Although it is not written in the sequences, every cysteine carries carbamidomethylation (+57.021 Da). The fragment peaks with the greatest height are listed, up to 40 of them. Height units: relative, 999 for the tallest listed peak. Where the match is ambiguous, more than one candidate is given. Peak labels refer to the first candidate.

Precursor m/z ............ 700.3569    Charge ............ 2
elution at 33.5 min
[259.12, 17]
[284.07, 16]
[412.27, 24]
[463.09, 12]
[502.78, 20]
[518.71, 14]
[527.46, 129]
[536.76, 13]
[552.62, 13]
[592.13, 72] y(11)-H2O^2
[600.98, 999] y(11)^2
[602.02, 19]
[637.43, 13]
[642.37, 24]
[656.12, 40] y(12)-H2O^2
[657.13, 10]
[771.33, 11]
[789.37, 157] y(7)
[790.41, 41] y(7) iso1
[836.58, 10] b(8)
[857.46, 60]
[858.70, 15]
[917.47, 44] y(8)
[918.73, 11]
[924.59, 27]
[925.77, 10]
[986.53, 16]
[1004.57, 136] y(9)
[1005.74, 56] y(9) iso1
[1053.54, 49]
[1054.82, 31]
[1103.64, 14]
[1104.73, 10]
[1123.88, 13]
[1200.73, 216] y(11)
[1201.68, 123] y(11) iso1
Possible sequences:
* AQPVSKPKESAEE (high, 99%)
Modified residues: none
Matched intensity: 76%
Bonds covered: 5 of 12
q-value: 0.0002
Protein match: Coronin-like protein crn1 (crn1, O13923)
Residues: 432-444
Organism: Schizosaccharomyces pombe
Observed mass: 1398.699 Da
Stretches of unproven order: A1-Q2, P3-V4, P7-K8, E9-E13

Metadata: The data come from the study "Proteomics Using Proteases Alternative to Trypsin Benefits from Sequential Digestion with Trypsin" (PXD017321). The sample analysed here came from Schizosaccharomyces pombe OY26. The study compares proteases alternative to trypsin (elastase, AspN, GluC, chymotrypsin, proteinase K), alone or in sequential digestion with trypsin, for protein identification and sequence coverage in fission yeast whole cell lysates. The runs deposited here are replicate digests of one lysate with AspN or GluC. Protein cleavage by Glu-C. Instrument: LTQ Orbitrap Elite (fragmentation by CID). Expect fragment mass errors of up to 0.5 m/z.